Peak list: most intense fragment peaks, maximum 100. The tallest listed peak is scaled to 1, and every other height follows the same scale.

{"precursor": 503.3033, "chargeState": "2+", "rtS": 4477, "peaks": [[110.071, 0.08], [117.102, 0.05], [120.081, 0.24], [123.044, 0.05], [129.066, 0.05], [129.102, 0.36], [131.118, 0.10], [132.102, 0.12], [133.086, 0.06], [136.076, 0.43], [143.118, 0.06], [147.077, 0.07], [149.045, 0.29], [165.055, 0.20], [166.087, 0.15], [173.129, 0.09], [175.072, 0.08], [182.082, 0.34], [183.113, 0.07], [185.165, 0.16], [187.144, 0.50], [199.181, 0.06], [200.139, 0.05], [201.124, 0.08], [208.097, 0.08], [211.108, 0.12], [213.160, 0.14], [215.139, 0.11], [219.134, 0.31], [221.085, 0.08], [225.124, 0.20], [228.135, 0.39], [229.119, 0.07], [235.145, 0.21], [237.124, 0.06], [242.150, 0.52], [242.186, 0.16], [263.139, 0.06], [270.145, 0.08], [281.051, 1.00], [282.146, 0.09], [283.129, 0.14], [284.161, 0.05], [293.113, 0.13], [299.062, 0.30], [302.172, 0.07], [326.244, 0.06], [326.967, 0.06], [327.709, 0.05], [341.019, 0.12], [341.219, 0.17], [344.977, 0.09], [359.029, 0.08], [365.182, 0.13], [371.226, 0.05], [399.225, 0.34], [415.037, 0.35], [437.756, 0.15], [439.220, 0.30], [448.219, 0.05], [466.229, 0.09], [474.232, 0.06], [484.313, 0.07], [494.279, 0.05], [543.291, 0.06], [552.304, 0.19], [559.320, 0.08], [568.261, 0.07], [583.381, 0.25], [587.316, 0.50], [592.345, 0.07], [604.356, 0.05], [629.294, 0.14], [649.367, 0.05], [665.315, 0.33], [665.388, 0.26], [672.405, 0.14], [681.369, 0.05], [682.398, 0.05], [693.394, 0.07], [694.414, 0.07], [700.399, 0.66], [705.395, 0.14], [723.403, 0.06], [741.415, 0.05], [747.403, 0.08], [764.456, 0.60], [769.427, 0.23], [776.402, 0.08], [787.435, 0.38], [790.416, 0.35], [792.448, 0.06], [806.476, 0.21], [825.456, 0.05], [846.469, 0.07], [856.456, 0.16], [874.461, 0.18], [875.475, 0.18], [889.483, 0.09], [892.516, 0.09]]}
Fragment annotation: 182.082 = y1; 439.220 = y3; 552.304 = y4; 665.388 = y5; 764.456 = y6; 892.516 = y7; 242.150 = b2; 341.219 = b3; 293.113 = y2-18; 437.756 = y7-18(2+); 225.124 = b2-17; 326.244 = internal VLL; 484.313 = internal LLKE; 136.076 = Y immonium
Best match: IQVLLKEY (confidence 99%)
Mods: none; Elemental formula: C48H80N10O13; Calculated monoisotopic mass: 1004.5906 Da; Explained intensity: 21%; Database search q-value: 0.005; Protein: Clustered mitochondria protein homolog (CLUH, O75153); Species: Homo sapiens; Precursor neutral mass: 1004.592 Da

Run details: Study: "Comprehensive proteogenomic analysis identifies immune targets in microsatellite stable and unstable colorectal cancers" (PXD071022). The origin of the sample is Homo sapiens. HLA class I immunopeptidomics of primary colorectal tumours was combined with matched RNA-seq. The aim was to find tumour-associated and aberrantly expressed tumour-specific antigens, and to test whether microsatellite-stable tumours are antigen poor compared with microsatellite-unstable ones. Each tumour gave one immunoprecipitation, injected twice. Experimental condition: material: primary tumor tissue (colon); clinical group: colorectal adenocarcinoma; extract: HLA class I peptides (W6/32 immunoprecipitation). No enzymatic digestion preceded the measurement of these peptides. MS/MS acquired on Orbitrap Ascend.